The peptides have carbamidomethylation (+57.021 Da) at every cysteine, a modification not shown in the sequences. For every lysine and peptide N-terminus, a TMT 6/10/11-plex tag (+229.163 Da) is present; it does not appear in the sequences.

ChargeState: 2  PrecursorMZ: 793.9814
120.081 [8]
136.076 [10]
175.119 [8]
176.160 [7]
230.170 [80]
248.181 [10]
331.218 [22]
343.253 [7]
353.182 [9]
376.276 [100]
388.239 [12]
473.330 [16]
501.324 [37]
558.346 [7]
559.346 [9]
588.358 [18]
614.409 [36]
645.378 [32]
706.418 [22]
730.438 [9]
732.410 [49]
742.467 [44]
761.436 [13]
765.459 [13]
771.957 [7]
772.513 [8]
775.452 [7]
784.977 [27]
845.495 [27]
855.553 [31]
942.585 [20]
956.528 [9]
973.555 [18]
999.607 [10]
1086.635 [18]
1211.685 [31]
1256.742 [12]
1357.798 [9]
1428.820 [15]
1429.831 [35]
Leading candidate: TGLLQLSGPDK
Reliability: very high
PTMs: only the fixed ones
Formula: C65[13C]8H125N15[15N]2O21
Calculated mass: 1585.9445 Da
Mass error: +2.4 ppm
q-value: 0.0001
Taxon: Rattus norvegicus
Measured neutral mass: 1585.948 Da
Fragment matches: y1 = 376.276, y3 = 588.358, y4 = 645.378, y5 = 732.410, y6 = 845.495, y7 = 973.555, y8 = 1086.635, y10 = 1256.742, b1 = 331.218, b2 = 388.239, b3 = 501.324, b4 = 614.409, b5 = 742.467, b6 = 855.553, b7 = 942.585, b8 = 999.607, b10 = 1211.685, y7-17 = 956.528, a3 = 473.330, precursor-18(2+) = 784.977, whole tag = 230.170

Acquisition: The specimen is from Rattus norvegicus. The sample: material: adenohypophysis; multiplexed conditions: negative control and GnRH (gonadorelin) treated. Proteolytic enzyme: trypsin. Acquisition: HCD on Q Exactive HF.